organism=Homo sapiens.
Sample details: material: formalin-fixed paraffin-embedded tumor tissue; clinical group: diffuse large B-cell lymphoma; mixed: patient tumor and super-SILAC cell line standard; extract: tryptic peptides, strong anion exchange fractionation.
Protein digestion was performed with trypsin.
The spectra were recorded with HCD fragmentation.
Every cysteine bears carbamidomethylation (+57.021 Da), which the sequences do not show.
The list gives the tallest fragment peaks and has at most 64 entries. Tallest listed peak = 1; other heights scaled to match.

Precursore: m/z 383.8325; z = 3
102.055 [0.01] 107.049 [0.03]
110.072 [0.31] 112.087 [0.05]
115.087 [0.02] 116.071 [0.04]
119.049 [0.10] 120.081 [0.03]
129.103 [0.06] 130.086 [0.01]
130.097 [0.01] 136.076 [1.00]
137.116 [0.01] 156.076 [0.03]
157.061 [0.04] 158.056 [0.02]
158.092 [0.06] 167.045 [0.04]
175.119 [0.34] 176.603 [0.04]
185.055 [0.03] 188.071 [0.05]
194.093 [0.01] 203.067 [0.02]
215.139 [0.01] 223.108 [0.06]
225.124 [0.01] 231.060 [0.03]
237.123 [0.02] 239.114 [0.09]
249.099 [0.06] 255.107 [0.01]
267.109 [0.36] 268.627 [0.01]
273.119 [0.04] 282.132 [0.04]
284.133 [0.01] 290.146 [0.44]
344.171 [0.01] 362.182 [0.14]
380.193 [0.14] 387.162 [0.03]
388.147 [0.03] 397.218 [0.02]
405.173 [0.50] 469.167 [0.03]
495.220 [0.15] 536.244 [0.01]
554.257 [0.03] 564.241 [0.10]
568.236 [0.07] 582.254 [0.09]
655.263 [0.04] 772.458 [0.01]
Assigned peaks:
175.12,y1
290.15,y2
405.17,y3
568.24,y4
655.26,y5
267.11,b2
380.19,b3
495.22,b4
582.25,b5
158.09,y1-NH3
273.12,y2-NH3
387.16,y3-H2O
388.15,y3-NH3
249.10,b2-H2O
362.18,b3-H2O
564.24,b5-H2O
239.11,a2
554.26,a5
185.06,int(DS-H2O)
203.07,int(DS)
231.06,int(DD)
102.06,imm. E
110.07,imm. H
112.09,imm. R-NH3
136.08,imm. Y
Match: HEIDSYDDR
P(correct): 0.99
Monoisotopic mass: 1148.4734 Da
Species: Homo sapiens
Observed mass: 1148.476 Da
Stretches of unproven order: H1-E2